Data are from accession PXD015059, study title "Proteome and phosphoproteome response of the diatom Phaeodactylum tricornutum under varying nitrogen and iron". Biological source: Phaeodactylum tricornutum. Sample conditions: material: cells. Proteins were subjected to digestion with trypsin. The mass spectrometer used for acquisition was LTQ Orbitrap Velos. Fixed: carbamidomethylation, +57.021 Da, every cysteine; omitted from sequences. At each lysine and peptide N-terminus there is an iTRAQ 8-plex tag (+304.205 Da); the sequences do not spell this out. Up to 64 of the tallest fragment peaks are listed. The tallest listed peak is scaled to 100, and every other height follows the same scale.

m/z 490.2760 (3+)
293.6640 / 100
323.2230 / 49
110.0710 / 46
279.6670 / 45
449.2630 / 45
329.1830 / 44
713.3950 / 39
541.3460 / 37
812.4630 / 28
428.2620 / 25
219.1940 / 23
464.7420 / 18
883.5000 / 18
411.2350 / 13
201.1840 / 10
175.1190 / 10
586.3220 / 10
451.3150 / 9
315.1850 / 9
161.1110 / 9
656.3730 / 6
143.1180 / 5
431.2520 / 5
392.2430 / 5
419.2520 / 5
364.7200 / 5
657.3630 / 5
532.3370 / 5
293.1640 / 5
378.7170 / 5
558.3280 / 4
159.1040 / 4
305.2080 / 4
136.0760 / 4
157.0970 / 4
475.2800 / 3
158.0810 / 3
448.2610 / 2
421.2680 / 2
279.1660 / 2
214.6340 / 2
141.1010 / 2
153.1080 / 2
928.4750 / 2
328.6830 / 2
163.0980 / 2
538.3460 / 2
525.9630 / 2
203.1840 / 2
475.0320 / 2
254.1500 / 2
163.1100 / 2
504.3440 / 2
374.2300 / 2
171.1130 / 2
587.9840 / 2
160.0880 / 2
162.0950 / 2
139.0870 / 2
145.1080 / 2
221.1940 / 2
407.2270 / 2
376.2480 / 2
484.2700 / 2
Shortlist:
1. SGHAVGDIPGVR 99%
Mods: only the fixed ones | Error: -2.7 ppm | Share of listed intensity explained: 68% | Bond coverage: 9 of 11 | Protein match: 40S ribosomal protein S23 (PTTT1_LOCUS29225, A0A8J9S7H6) | Species: Phaeodactylum tricornutum | Measured neutral mass: 1467.806 Da
Explained peaks: 110.0710: imm H, 143.1180: int. AV-CO, 157.0970: int. VG, 171.1130: int. AV, 175.1190: y1+, 214.6340: y4++, 254.1500: int. PGV, 293.6640: b3++, 329.1830: b4++, 378.7170: b5++, 392.2430: b1+, 407.2270: b6++, 411.2350: y4-NH3+, 421.2680: a2+, 428.2620: y4+, 431.2520: b2-H2O+, 449.2630: b2+, 464.7420: b7++, 484.2700: parent-H2O+++, 541.3460: y5+, 558.3280: a3+, 586.3220: b3+, 656.3730: y6+, 657.3630: b4+, 713.3950: y7+, 812.4630: y8+, 883.5000: y9+, 928.4750: b7+